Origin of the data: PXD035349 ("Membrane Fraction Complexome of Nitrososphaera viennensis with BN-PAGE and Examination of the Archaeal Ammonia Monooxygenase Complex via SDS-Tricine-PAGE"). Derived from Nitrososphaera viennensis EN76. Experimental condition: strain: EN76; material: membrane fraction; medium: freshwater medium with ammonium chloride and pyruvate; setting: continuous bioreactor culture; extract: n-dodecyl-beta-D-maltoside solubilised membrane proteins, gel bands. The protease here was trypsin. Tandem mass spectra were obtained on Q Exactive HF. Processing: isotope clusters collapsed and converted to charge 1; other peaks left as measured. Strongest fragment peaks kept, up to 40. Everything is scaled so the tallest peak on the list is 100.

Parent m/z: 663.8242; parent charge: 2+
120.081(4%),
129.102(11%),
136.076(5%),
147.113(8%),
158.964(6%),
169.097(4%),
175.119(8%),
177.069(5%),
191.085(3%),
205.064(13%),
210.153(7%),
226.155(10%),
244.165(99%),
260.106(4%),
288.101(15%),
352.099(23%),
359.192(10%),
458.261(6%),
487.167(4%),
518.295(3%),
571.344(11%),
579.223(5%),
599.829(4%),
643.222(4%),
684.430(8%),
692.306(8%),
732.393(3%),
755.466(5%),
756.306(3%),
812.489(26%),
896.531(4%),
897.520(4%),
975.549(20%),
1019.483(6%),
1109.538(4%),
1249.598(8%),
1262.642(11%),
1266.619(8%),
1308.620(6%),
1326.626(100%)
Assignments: 147.113 is y1, 244.165 is y2, 359.192 is y3, 458.261 is y4, 571.344 is y5, 684.430 is y6, 755.466 is y7, 812.489 is y8, 975.549 is y9, 205.064 is b2, 352.099 is b3, 643.222 is b6, 756.306 is b7, 129.102 is y1-H2O, 226.155 is y2-H2O, 288.101 is b3-CH4SO, 579.223 is b6-CH4SO, 692.306 is b7-CH4SO, 1019.483 is b10-CH4SO, 177.069 is a2, 136.076 is Y immonium
Suggested sequence: M[Oxidation]GM[Oxidation]YGALIVDPK
Confidence in the match: 99%
Could also be: none found
PTMs: oxidation on M1 and oxidation on M3
Calculated mass: 1325.6359 Da
Error: -1.6 ppm
Matched intensity: 61%
Bond coverage: 10 of 11
Source protein: Copper-containing nitrite reductase (aniA, A0A060HSA2)
Residues: 169-180
Protein's organism: Nitrososphaera viennensis